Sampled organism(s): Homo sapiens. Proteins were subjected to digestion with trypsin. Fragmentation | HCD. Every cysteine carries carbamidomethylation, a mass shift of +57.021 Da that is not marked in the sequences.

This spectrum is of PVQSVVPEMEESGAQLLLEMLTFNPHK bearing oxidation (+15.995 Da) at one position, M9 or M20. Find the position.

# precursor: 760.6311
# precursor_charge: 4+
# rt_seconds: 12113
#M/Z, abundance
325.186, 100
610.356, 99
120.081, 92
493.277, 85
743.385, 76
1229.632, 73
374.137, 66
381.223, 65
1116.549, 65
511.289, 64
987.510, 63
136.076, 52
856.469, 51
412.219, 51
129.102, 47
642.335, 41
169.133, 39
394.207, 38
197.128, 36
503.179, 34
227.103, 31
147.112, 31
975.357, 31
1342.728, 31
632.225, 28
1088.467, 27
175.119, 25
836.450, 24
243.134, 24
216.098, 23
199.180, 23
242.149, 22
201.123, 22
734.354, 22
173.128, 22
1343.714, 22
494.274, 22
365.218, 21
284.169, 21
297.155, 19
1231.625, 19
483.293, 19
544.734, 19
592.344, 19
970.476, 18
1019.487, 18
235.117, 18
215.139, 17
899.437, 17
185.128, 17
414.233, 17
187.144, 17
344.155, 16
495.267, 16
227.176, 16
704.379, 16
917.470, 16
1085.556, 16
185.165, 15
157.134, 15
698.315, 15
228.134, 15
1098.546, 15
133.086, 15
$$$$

The site of modification is M9; the peptide is PVQSVVPEM[Oxidation]EESGAQLLLEMLTFNPHK. Agreement with y8 at 987.510, y9 at 1116.549 and y10 at 1229.632 is found for M9 but not for M20.

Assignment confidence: 0.99
Assignments:
mz,ion
120.081,immonium F
129.102,y1-H2O
147.112,y1
169.133,a2
187.144,int(LT-CO)
197.128,b2
199.180,int(LL-CO)
215.139,int(LT)
216.098,int(QS)
227.103,int(PE)
227.176,int(LL)
228.134,int(VQ)
235.117,int(PH)
242.149,int(QL)
243.134,int(LE)
284.169,y2
325.186,b3
344.155,int(SGAQ)
374.137,int(PEM[Oxidation])
381.223,y3
394.207,b4-H2O
412.219,b4
414.233,int(VQSV)
483.293,a5
493.277,b5-H2O
495.267,y4
503.179,int(PEM[Oxidation]E)
511.289,b5
592.344,b6-H2O
610.356,b6
632.225,int(PEM[Oxidation]EE)
642.335,y5
743.385,y6
836.450,b8
856.469,y7
970.476,y8-NH3
987.510,y8
1098.546,y9-H2O
1116.549,y9
1229.632,y10
1342.728,y11